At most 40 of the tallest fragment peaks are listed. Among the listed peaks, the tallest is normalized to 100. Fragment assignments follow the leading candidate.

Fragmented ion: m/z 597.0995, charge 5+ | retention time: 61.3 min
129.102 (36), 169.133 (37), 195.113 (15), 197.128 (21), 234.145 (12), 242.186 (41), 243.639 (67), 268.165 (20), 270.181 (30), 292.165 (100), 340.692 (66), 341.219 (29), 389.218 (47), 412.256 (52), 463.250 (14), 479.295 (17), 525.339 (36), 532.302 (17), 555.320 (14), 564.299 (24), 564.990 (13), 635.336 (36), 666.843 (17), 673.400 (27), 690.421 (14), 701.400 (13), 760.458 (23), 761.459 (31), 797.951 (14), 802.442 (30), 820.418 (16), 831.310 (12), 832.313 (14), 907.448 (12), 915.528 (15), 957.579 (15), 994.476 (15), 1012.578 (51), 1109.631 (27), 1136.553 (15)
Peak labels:
| m/z | ion |
|---|---|
| 234.145 | y2+ +SK |
| 463.250 | y4+ +TQ |
| 564.299 | y5+ +T |
| 635.336 | y6+ +A |
| 820.418 | y8+ +GQ |
| 907.448 | y9+ +S |
| 994.476 | y10+ +S |
| 1136.553 | y12+ +AA |
| 666.843 | y14++ +PV |
| 270.181 | b2+ +[+57.0215]-VL |
| 341.219 | b3+ +A |
| 412.256 | b4+ +A |
| 525.339 | b5+ +L |
| 129.102 | a1+ |
| 242.186 | a2+ |
| 268.165 | internal APV |
Rank 1: [+57.0215]-VLAALAASSGSSSASSSSAPVAASSGQATTQSK (speculative, 35%)
Precursor neutral mass: 2980.461 Da

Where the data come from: Digestion was done with trypsin. Fragmentation by HCD; spectra measured on Orbitrap Exploris 480.